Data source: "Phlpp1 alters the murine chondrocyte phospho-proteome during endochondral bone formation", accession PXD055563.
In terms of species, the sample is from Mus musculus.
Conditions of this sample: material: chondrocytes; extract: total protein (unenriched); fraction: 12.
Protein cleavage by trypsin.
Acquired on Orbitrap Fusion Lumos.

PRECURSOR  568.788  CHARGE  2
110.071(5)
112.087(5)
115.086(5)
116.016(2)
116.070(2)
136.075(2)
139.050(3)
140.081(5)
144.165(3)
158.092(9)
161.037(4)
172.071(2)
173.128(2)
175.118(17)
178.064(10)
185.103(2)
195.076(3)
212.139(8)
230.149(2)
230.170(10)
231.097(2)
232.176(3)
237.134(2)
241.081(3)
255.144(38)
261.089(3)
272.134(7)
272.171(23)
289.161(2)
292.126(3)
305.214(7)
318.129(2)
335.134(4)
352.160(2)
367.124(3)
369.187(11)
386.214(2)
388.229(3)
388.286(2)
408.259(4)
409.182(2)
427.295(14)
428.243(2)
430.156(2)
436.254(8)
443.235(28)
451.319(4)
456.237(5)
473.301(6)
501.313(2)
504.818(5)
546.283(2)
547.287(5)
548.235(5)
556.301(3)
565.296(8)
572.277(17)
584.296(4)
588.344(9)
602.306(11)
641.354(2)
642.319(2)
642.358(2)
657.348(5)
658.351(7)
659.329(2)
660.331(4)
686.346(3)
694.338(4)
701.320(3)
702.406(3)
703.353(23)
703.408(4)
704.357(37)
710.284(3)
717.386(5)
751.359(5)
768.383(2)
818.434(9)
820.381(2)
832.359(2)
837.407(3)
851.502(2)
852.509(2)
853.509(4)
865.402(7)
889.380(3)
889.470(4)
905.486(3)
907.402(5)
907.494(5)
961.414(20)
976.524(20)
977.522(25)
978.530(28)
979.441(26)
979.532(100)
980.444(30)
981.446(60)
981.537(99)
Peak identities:
175.118	y1 +R
272.171	y2 +P
386.214	y3 +N
443.235	y4 +G
572.277	y5 +E
701.320	y6 +E
436.254	b1 +(tmtpro)-M
565.296	b2 +E
694.338	b3 +E
751.359	b4 +G
865.402	b5 +N
158.092	y1-NH3
255.144	y2-NH3
369.187	y3-NH3
547.287	b2-H2O
408.259	a1
837.407	a5
112.087	immonium R-NH3
305.214	cleaved tag
Peptide call: (tmtpro)-MEEGNPR (confident, 99%)
PTMs: a TMTpro tag on the N-terminus
Intensity explained: 22%
Measured neutral mass: 1135.561 Da